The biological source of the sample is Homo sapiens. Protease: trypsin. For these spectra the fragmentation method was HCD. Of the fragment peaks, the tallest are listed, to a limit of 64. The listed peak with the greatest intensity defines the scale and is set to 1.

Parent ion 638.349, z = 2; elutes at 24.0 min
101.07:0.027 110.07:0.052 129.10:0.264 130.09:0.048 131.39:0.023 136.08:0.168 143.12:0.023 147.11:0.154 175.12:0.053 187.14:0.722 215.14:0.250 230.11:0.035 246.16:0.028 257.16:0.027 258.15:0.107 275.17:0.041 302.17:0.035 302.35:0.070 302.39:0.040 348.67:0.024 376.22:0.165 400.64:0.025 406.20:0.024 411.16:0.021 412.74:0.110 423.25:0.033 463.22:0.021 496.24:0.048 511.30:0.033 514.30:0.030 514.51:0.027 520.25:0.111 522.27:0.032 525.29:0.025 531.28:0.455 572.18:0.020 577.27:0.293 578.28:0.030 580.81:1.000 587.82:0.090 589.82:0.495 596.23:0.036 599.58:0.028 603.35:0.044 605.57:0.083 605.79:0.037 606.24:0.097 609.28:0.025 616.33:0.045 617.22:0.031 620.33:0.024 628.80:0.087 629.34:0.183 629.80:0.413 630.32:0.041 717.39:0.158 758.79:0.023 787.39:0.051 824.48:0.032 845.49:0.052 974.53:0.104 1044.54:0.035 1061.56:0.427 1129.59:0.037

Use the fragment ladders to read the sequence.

With m/z 638.349 and charge 2+, the precursor has a neutral mass of 1274.683 Da.

The y series is read from the C-terminus and starts from water plus a proton (19.018):
y1 147.11: +128.09 = K
y2 275.17: +128.06 = Q
y3 376.22: +101.05 = T
y5 603.35: +227.13 = a gap that may be A + R, or L/I + N, or Q + V (this step gives no order)
y6 717.39: +114.04 = N
y7 845.49: +128.10 = K
y8 974.53: +129.04 = E
y9 1061.56: +87.03 = S
From the last y ion to the intact peptide (MH+): 214.13 = a gap that may be L/I + T (this step gives no order)

With a proton (1.007) as the starting point, the b ladder from the N-terminus reads:
b2 215.14: +214.13 = a gap that may be L/I + T (this step gives no order)
b3 302.17: +87.03 = S
b? 787.39: +485.22 = a gap, not read here
b? 1129.59: +342.20 = a gap that may be R + W (this step gives no order)
Remainder from the last b ion to MH+ minus water: 128.09 = K

Across the two ladders, b 787.39 to the complement of y 603.35: 114.04 = N
Across the two ladders, b 787.39 to the complement of y 376.22: 113.09 = L/I

What the steps support is [gap 214.13]SEKNNLTQK; they leave the rest open. Read L as L or I.

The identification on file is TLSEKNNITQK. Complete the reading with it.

TL weighs 214.132, for the gap of 214.13.
Calculated mass 1274.683 Da; observed 1274.683 Da.

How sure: confident, 99%
Annotated peaks:
  187.14 a_2
  531.28 y_9^2
  1061.56 y_9
  129.10 y_1-18
  215.14 b_2
  629.34 prec-18^2
  376.22 y_3
  717.39 y_6
  147.11 y_1
  258.15 y_2-17
  974.53 y_8
  587.82 y_10^2
  845.49 y_7
  787.39 b_7
  130.09 y_1-17
  603.35 y_5
  275.17 y_2
  1129.59 b_10
  230.11 int. TQ
  1044.54 y_9-17
  302.17 b_3
  423.25 y_7^2
  522.27 y_9-18^2
  257.16 y_2-18
  101.07 imm Q